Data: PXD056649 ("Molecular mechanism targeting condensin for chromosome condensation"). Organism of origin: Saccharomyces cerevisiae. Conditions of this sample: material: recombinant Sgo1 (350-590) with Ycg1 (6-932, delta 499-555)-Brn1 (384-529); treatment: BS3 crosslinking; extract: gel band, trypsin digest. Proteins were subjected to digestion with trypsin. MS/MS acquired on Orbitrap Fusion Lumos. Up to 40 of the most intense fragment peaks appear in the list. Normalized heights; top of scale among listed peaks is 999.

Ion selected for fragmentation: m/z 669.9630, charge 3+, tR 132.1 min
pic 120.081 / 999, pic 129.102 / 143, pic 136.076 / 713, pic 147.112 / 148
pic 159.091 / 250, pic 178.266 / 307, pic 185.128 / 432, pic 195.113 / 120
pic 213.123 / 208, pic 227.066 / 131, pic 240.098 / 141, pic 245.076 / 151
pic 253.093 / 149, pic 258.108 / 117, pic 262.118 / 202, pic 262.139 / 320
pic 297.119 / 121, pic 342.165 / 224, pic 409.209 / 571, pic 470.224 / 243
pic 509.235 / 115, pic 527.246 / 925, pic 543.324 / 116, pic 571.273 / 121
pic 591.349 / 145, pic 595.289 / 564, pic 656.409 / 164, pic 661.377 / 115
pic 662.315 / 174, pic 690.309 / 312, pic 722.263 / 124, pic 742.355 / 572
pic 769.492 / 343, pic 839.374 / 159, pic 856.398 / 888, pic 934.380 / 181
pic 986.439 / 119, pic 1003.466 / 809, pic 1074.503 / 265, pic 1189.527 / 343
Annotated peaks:
147.112	y1 +K
262.139	y2 +D
409.209	y3 +F
595.289	y4 +W
742.355	y5 +F
856.398	y6 +N
1003.466	y7 +F
1074.503	y8 +A
1189.527	y9 +D
213.123	b2 +[+42.0106]-AV
342.165	b3 +E
470.224	b4 +Q
527.246	b5 +G
690.309	b6 +Y
934.380	b8 +ED
129.102	y1-H2O
839.374	y6-NH3
986.439	y7-NH3
195.113	b2-H2O
509.235	b5-H2O
185.128	a2
662.315	a6
227.066	int ED-H2O
240.098	int EQ-H2O
245.076	int ED
258.108	int EQ
262.118	int FN
120.081	F immonium
136.076	Y immonium
159.091	W immonium
Call: [+42.0106]-AVEQGYEDAFNFWFDK
Conf.: 85%
Modifications: acetylation on the N-terminus
Molecular formula: C95H122N20O29
Precursor error: -0.7 ppm
Matched intensity: 86%
Bonds covered: 14 of 15
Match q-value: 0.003
From protein: Condensin complex subunit 3 (YCG1, Q06680)
Position in protein: 45-60
Observed mass: 2006.867 Da
Order not shown by the fragments: A1-V2